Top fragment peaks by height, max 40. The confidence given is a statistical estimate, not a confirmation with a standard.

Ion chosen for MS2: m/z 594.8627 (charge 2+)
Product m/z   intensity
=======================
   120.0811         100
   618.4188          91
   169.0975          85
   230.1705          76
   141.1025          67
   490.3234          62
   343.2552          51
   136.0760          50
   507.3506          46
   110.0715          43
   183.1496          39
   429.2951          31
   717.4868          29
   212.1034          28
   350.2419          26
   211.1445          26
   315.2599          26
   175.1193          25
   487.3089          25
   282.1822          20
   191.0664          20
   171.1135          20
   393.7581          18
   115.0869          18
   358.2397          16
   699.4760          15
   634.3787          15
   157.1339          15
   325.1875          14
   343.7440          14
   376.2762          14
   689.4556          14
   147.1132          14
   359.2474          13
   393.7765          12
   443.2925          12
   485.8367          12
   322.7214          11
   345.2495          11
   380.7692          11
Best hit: IFK(tmt)VPALGD
Reliability: 70%
Measured neutral mass: 1187.711 Da
Fragment ions: immonium F at 120.0811; y2 at 191.0664; tag ion at 230.1705; int. PAL at 282.1822; b4-H2O²⁺ at 350.2419; b4²⁺ at 359.2474; b6²⁺ at 443.2925; b3 at 618.4188; b4-H2O at 699.4760; b4 at 717.4868

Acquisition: The biological material was derived from Drosophila melanogaster. Conditions of this sample: extract: iPOND streptavidin pull-down of EdU-labelled nascent chromatin; multiplexed conditions: EdU pulse and thymidine chase replicates. The peptides come from proteins digested with trypsin. Precursors were fragmented using HCD.